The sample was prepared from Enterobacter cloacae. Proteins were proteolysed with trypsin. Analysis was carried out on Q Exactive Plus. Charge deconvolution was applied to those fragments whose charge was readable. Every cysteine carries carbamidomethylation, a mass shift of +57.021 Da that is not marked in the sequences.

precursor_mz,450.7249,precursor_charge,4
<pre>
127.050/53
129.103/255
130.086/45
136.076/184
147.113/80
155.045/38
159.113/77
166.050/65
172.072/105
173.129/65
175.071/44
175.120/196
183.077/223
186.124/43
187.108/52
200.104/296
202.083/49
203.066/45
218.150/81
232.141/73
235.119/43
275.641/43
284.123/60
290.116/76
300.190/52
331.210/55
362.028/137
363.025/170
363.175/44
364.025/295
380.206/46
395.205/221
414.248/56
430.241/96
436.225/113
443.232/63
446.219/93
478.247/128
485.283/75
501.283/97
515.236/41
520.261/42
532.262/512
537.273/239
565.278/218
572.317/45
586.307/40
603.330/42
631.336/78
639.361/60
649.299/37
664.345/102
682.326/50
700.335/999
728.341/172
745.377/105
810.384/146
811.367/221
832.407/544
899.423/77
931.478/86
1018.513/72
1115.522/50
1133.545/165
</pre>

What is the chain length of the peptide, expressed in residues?
It contains 16 residues.

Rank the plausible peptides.
KNHSTVDSVSNVHYGR
Confidence: 99%

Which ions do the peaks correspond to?
- imm Y, 136.076
- y1, 175.120
- y2, 232.141
- b5-18(2+), 275.641
- b3-17, 363.175
- b3, 380.206
- y3, 395.205
- precursor-18(4+), 446.219
- y4-17, 515.236
- y4, 532.262
- y5, 631.336
- y6, 745.377
- y7, 832.407
- y8, 931.478
- y9, 1018.513
- y10-18, 1115.522
- y10, 1133.545

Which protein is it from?
Glycosyltransferase family 4 protein (HWQ14_12980, A0A7H8UF14), residues 34 to 49.

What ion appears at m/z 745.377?
m/z: 745.377 | Ion: y6 | Description: the last 6 residues (NVHYGR), charge 1+